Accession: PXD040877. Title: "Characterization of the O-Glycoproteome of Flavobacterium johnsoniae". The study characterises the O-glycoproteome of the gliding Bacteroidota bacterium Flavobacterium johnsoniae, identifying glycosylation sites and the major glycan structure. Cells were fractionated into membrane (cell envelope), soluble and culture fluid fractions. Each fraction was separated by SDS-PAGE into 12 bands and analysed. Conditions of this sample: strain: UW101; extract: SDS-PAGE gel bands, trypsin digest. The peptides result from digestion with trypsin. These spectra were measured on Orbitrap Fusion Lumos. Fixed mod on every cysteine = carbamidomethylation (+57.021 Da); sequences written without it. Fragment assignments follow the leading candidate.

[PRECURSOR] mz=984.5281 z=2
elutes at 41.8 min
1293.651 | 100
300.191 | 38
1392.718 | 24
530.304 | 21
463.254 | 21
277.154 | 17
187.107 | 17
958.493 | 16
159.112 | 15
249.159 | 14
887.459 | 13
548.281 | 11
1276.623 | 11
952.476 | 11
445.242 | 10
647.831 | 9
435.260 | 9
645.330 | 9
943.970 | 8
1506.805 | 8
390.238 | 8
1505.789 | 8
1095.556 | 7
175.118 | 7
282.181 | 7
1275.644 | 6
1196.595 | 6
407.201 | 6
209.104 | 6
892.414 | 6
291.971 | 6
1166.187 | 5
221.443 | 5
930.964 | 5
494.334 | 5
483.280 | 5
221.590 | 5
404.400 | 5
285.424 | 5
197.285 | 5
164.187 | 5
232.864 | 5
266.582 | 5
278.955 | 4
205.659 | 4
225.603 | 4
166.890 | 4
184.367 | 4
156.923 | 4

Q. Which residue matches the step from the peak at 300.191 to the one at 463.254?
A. The spacing comes out at 163.063. That corresponds to tyrosine (Y), residue mass 163.063.

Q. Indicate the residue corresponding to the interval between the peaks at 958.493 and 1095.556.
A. Peak-to-peak difference 137.063; matches histidine (H), residue mass 137.059.

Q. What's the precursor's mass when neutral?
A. 1967.042 Da, found by subtracting 1.00728 from the m/z and multiplying the difference by 2.

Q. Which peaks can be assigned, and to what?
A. {"175.118": "y1+ +R", "530.304": "y4+ +QIN", "645.330": "y5+ +D", "887.459": "y7+ +LE", "958.493": "y8+ +A", "1095.556": "y9+ +H", "548.281": "y9++", "1196.595": "y10+ +T", "1293.651": "y11+ +P", "1392.718": "y12+ +V", "187.107": "b2+ +SV", "300.191": "b3+ +L", "463.254": "b4+ +Y", "1275.644": "y11-H2O+", "1276.623": "y11-NH3+", "282.181": "b3-H2O+", "445.242": "b4-H2O+", "159.112": "a2+", "435.260": "a4+", "209.104": "int HA", "249.159": "int LY-CO", "277.154": "int LY", "390.238": "int LYL", "407.201": "int PTHA"}

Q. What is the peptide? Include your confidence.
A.
  SVLYLVPTHALEDQINR, near certain

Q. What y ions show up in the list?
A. y1, y4, y5, y7, y8, y9, y10, y11 and y12.